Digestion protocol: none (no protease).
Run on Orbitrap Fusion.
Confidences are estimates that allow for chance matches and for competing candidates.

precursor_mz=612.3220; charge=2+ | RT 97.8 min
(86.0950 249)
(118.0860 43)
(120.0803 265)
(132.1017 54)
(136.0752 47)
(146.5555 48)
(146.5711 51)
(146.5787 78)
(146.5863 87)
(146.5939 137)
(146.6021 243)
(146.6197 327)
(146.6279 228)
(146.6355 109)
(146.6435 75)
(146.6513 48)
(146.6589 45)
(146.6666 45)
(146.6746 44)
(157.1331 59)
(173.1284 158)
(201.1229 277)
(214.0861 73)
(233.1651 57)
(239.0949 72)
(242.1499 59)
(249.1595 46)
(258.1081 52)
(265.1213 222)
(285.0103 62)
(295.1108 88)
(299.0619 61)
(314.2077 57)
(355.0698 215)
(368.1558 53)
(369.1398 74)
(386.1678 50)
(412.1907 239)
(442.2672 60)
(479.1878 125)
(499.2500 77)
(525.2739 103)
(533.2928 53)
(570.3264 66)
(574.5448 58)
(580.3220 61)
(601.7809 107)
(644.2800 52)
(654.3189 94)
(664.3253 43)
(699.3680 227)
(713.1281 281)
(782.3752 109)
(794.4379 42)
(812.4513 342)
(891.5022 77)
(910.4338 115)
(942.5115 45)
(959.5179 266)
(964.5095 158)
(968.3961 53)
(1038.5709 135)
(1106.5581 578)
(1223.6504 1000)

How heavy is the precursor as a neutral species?
1222.629 Da, calculated as (m/z − 1.00728) × 2.

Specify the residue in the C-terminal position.
Valine, V.

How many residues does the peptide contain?
10 residues in total.

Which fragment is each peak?
118.0860: y1
265.1213: y2
412.1907: y3
525.2739: y4
654.3189: y5
782.3752: y6
910.4338: y7
201.1229: b2
314.2077: b3
442.2672: b4
570.3264: b5
699.3680: b6
812.4513: b7
959.5179: b8
1106.5581: b9
794.4379: b7-H2O
173.1284: a2
580.3220: parent-CH4SO^2
242.1499: IQ internal
258.1081: QE internal
295.1108: FM[+15.9949] internal
368.1558: QQE-H2O internal
386.1678: QQE internal
499.2500: IQQE internal
86.0950: immonium L/I
120.0803: immonium F

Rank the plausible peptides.
SLIQQEIFM[+15.9949]V, 0.99

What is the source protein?
Mitogen-activated protein kinase kinase kinase kinase 5 (MAP4K5, Q9Y4K4), residues 60 to 69.

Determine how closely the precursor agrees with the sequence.
Using the theoretical m/z of 612.3207, one obtains an error of +2.2 ppm.

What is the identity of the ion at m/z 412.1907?
That peak, m/z 412.1907, is y3: the last 3 residues (FMV), charge 1+.